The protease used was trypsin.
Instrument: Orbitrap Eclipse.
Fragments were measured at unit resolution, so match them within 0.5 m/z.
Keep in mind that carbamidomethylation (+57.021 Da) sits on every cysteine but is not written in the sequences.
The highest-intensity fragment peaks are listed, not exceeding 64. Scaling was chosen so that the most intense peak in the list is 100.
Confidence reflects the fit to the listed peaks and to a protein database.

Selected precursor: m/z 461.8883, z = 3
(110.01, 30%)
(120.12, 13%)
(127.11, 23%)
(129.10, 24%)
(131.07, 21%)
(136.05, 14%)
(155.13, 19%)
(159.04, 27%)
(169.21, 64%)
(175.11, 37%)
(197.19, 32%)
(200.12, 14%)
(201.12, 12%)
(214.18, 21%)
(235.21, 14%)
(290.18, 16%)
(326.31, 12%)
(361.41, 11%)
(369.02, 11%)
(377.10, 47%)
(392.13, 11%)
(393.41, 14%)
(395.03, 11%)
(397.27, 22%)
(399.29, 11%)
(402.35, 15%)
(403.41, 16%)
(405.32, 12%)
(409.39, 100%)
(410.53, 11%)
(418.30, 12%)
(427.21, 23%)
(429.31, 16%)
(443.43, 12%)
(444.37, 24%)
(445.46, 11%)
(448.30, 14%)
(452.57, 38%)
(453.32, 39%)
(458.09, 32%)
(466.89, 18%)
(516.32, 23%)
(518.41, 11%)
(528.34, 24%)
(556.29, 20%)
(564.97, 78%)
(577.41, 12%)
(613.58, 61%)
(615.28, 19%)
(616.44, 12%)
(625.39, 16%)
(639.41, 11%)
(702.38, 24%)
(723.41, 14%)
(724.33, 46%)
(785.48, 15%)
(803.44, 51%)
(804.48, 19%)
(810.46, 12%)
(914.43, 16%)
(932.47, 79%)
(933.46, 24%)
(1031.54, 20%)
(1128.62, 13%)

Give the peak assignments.
110.01 H immonium, 131.07 a2, 159.04 b2, 175.11 y1, 214.18 y3++, 290.18 y2, 377.10 y10+++, 393.41 y7-H2O++, 402.35 y7++, 409.39 y11+++, 427.21 y3, 466.89 y8++, 516.32 y9++, 528.34 y4, 564.97 y10++, 613.58 y11++, 615.28 y5, 702.38 y6, 803.44 y7, 804.48 y7 isotope, 914.43 y8-H2O, 932.47 y8, 933.46 y8 isotope, 1031.54 y9, 1128.62 y10

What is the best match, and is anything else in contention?
* TGPPVETSSTHDR - 0.99

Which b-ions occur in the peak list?
b2.

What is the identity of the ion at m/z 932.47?
At m/z 932.47: y8, corresponding to the last 8 residues (ETSSTHDR), charge 1+.

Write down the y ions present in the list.
y1, y2, y3, y4, y5, y6, y7, y8, y9, y10 and y11.

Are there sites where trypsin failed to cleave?
No.